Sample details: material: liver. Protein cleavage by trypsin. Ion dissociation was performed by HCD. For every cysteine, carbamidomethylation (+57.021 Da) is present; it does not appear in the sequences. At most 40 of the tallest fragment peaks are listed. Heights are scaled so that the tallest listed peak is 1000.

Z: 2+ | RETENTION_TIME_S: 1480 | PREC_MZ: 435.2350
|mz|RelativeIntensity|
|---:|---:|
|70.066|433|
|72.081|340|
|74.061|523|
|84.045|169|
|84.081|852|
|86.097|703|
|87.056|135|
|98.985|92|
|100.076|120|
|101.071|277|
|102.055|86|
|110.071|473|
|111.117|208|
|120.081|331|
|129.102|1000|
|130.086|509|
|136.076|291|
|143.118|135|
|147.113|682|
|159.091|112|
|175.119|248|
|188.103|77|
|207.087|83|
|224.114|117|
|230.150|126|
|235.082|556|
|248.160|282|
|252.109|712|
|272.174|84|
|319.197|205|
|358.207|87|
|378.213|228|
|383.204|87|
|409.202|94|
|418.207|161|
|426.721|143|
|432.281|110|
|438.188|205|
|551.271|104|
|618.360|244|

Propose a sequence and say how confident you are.
NHWLATK
Confidence: near certain, 99%

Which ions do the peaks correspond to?
74.06  imm(T)
84.08  imm(K-NH3)
86.10  imm(L/I)
87.06  a1
110.07  imm(H)
129.10  y1-H2O
130.09  y1-NH3
147.11  y1
159.09  imm(W)
224.11  a2
230.15  y2-H2O
235.08  b2-NH3
248.16  y2
252.11  b2
319.20  y3
378.21  y6 2+
426.72  precursor-NH3 2+
432.28  y4
438.19  b3
551.27  b4
618.36  y5

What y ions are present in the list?
y1, y2, y3, y4, y5 and y6.

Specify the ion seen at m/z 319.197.
m/z 319.197 is labelled y3, which refers to the last 3 residues (ATK), charge 1+.